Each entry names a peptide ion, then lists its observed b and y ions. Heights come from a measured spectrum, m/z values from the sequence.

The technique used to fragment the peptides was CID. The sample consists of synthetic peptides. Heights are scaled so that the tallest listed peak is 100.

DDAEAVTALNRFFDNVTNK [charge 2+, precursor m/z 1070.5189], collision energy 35
362.203|15 = y(3)
431.141|3 = b(4)
461.272|5 = y(4)
502.178|8 = b(5)
575.315|63 = y(5)
601.246|5 = b(6)
684.357|3 = y(11)++
690.342|12 = y(6)
702.294|3 = b(7)
719.875|1 = y(12)++
725.852|2 = b(13)++
770.399|9 = y(13)++
773.331|4 = b(8)
783.365|1 = b(14)++
819.934|5 = y(14)++
837.410|10 = y(7)
840.387|3 = b(15)++
855.452|26 = y(15)++
886.415|5 = b(9)
889.921|6 = b(16)++
919.973|7 = y(16)++
940.445|4 = b(17)++
955.492|100 = y(17)++
984.479|10 = y(8)
997.466|4 = b(18)++
1000.458|2 = b(10)
1013.005|54 = y(18)++
1140.580|7 = y(9)
1156.559|14 = b(11)
1254.623|13 = y(10)
1303.628|17 = b(12)
1367.707|11 = y(11)
1438.744|10 = y(12)
1450.696|24 = b(13)
1539.791|19 = y(13)
1565.723|81 = b(14)
1638.860|4 = y(14)
1679.766|7 = b(15)
1778.834|21 = b(16)
1879.882|8 = b(17)
1993.925|2 = b(18)

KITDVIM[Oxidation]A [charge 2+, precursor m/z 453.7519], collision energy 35
237.090|23 = y(2)
242.186|1 = b(2)
335.710|2 = b(6)++
343.234|3 = b(3)
350.174|15 = y(3)
409.228|100 = b(7)++
557.329|15 = b(5)
564.270|3 = y(5)
665.317|2 = y(6)
670.413|39 = b(6)
817.449|6 = b(7)

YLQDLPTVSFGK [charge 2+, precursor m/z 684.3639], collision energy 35
277.155|9 = b(2)
351.203|4 = y(3)
368.205|4 = y(7)++
405.213|8 = b(3)
438.235|17 = y(4)
520.240|11 = b(4)
537.303|32 = y(5)
546.290|41 = y(10)++
602.832|6 = y(11)++
633.324|34 = b(5)
638.351|3 = y(6)
735.404|100 = y(7)
848.488|15 = y(8)
930.493|5 = b(8)
963.515|37 = y(9)
1017.525|2 = b(9)
1091.573|27 = y(10)
1164.594|2 = b(10)

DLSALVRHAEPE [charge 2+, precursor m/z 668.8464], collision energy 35
229.118|6 = b(2)
245.113|41 = y(2)
316.150|3 = b(3)
419.214|4 = y(7)++
445.193|3 = y(4)
482.272|6 = b(9)++
500.271|7 = b(5)
511.275|6 = y(9)++
546.793|59 = b(10)++
554.791|14 = y(10)++
582.252|7 = y(5)
595.320|10 = b(11)++
599.340|1 = b(6)
611.333|17 = y(11)++
738.353|10 = y(6)
755.441|9 = b(7)
837.421|13 = y(7)
892.500|7 = b(8)
950.505|4 = y(8)
963.537|17 = b(9)
1021.543|1 = y(9)
1092.580|100 = b(10)
1108.575|3 = y(10)

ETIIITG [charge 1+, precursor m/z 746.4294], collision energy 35
290.171|1 = y(3)
344.182|14 = b(3)
403.255|5 = y(4)
457.266|59 = b(4)
516.339|2 = y(5)
570.350|100 = b(5)
671.397|68 = b(6)

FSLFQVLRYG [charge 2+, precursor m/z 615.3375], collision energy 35
235.108|4 = b(2)
239.103|30 = y(2)
348.192|6 = b(3)
395.204|68 = y(3)
441.745|4 = y(7)++
495.260|10 = b(4)
496.290|73 = b(8)++
498.287|14 = y(8)++
508.288|47 = y(4)
541.803|13 = y(9)++
577.821|47 = b(9)++
607.356|25 = y(5)
623.319|3 = b(5)
722.387|20 = b(6)
735.415|42 = y(6)
835.471|31 = b(7)
882.483|32 = y(7)
991.572|100 = b(8)
995.567|13 = y(8)
1082.599|3 = y(9)

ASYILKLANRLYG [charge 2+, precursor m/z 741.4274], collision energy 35
239.103|1 = y(2)
322.140|14 = b(3)
435.224|22 = b(4)
467.777|6 = y(8)++
487.787|2 = b(9)++
508.288|7 = y(4)
524.319|8 = y(9)++
548.308|17 = b(5)
565.838|20 = b(10)++
580.861|9 = y(10)++
622.331|58 = y(5)
662.393|9 = y(11)++
676.403|6 = b(6)
693.368|74 = y(6)
703.911|39 = b(12)++
705.909|7 = y(12)++
789.487|28 = b(7)
806.452|100 = y(7)
860.524|17 = b(8)
934.547|75 = y(8)
974.567|3 = b(9)
1047.631|45 = y(9)
1130.668|4 = b(10)
1160.715|5 = y(10)
1243.752|3 = b(11)

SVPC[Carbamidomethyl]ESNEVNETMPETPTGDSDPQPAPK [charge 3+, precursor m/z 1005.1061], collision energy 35
315.203|4 = y(3)
412.255|12 = y(4)
444.191|2 = b(4)
506.241|2 = y(10)++
540.314|1 = y(5)
556.765|3 = y(11)++
573.234|7 = b(5)
605.291|23 = y(12)++
637.367|65 = y(6)
655.815|19 = y(13)++
660.266|3 = b(6)
720.336|4 = y(14)++
752.394|5 = y(7)
768.862|100 = y(15)++
774.309|2 = b(7)
834.383|13 = y(16)++
839.426|16 = y(8)
884.907|16 = y(17)++
903.351|55 = b(8)
949.428|6 = y(18)++
954.453|12 = y(9)
1011.474|2 = y(10)
1055.984|1 = y(20)++
1112.522|10 = y(11)
1116.463|2 = b(10)
1120.505|4 = y(21)++
1209.575|87 = y(12)
1221.042|2 = y(23)++
1245.505|4 = b(11)
1285.564|1 = y(24)++
1310.622|27 = y(13)
1346.553|5 = b(12)
1365.579|1 = y(25)++
1414.105|3 = y(26)++
1439.665|4 = y(14)
1463.640|2 = y(27)++
1477.593|65 = b(13)
1536.718|43 = y(15)
1667.758|2 = y(16)
1703.689|2 = b(15)
1804.736|8 = b(16)

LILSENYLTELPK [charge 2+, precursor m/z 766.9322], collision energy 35
227.175|11 = b(2)
244.166|17 = y(2)
340.259|11 = b(3)
357.250|28 = y(3)
427.292|5 = b(4)
486.292|15 = y(4)
489.269|2 = y(8)++
556.334|8 = b(5)
587.340|43 = y(5)
653.848|100 = y(11)++
670.377|6 = b(6)
700.424|26 = y(6)
710.390|7 = y(12)++
833.440|8 = b(7)
863.487|19 = y(7)
946.524|10 = b(8)
977.530|41 = y(8)
1047.572|5 = b(9)
1106.573|20 = y(9)
1176.615|27 = b(10)
1193.605|72 = y(10)
1289.699|37 = b(11)
1306.689|71 = y(11)